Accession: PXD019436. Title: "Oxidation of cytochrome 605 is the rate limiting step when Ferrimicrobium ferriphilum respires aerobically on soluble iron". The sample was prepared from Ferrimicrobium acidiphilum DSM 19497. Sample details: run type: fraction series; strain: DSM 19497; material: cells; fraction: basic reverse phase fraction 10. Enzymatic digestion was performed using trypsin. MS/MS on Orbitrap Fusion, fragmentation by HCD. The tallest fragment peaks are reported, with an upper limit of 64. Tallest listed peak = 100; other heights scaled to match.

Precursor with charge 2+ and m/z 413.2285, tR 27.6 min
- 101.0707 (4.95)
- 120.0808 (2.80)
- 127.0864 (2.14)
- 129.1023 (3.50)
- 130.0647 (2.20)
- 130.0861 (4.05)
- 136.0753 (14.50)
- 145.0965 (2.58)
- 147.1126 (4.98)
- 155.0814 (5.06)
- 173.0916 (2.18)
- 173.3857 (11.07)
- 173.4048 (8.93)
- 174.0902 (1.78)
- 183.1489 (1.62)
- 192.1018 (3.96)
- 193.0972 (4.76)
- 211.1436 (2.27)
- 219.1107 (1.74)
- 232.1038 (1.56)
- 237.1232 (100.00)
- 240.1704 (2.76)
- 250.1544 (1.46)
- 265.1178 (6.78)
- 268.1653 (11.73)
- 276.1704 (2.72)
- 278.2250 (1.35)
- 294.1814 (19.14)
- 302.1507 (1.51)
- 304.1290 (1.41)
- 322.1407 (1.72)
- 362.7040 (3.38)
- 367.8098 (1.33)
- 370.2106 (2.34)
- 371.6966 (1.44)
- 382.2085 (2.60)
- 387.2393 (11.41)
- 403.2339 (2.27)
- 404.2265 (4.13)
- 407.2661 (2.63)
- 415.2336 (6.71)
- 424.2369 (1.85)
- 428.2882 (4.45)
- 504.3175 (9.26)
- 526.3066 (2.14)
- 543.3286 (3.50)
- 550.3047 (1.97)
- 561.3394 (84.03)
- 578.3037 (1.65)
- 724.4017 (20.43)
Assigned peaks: F immonium = 120.0808 | int GP-CO = 127.0864 | y1-H2O = 129.1023 | y1-NH3 = 130.0861 | Y immonium = 136.0753 | y1 = 147.1126 | int GP = 155.0814 | int PL-CO = 183.1489 | int PL = 211.1436 | a2 = 237.1232 | b2 = 265.1178 | int GPL = 268.1653 | y2-H2O = 276.1704 | y2 = 294.1814 | b3-H2O = 304.1290 | b3 = 322.1407 | y6++ = 362.7040 | precursor-H2O++ = 404.2265 | y3 = 407.2661 | int GPLF = 415.2336 | y4 = 504.3175 | y5 = 561.3394 | y6 = 724.4017
Call: TYGPLFK
ID confidence: 0.99
Next best: nothing close
Chemical formula: C41H60N8O10 | Precursor error: -1.0 ppm | Matched intensity: 78% | Source protein: Periplasmic oligopeptide-binding protein (oppA, A0A0D8FXN5) | Residues: 361-367 | Measured neutral mass: 824.442 Da | Order not fixed by the main ion series: none